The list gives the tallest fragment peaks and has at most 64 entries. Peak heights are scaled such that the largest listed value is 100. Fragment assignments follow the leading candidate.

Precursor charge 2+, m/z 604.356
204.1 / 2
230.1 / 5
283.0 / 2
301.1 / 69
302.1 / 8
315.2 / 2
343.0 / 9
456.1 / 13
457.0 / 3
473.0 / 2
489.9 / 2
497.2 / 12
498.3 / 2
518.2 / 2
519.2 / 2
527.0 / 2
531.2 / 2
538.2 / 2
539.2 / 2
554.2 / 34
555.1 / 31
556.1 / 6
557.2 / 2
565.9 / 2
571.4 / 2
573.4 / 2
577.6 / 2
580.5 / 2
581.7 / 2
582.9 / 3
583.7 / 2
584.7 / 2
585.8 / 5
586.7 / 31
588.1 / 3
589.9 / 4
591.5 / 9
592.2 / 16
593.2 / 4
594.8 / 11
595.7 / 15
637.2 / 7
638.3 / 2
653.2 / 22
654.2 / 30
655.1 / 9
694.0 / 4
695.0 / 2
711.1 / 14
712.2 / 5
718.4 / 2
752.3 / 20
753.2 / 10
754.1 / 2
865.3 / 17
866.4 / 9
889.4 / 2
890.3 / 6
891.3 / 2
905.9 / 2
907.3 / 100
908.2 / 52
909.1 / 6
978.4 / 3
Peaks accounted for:
* 204.1 = y2
* 301.1 = y3
* 497.2 = y5
* 554.2 = y6
* 653.2 = y7
* 752.3 = y8
* 865.3 = y9
* 978.4 = y10
* 343.0 = b3
* 456.1 = b4
* 654.2 = b6
* 711.1 = b7
* 907.3 = b9
* 283.0 = y3-H2O
* 538.2 = b5-NH3
* 637.2 = b6-NH3
* 889.4 = b9-H2O
* 890.3 = b9-NH3
* 457.0 = b4 13C
* 498.3 = y5 13C
* 638.3 = b6-NH3 13C
* 655.1 = b6 13C
* 712.2 = b7 13C
* 753.2 = y8 13C
* 866.4 = y9 13C
* 891.3 = b9-NH3 13C
* 908.2 = b9 13C
Peptide candidates:
1) DNIIVVGPVPGK, probability 99%
Chemical formula: C55H94N14O16 | Share of listed intensity explained: 69% | Bonds covered: 8 of 11 | Precursor neutral mass: 1206.697 Da | Stretches of unproven order: D1-N2, P8-V9, G11-K12

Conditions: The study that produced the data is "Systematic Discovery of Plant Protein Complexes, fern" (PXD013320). This sample is of Ceratopteris richardii origin. The sample: run type: fraction series; material: frond extract; extract: native extract, size exclusion chromatography. Digestion was done with trypsin. Recorded on Orbitrap Fusion. Fragment masses are of low resolution, good to about 0.5 m/z.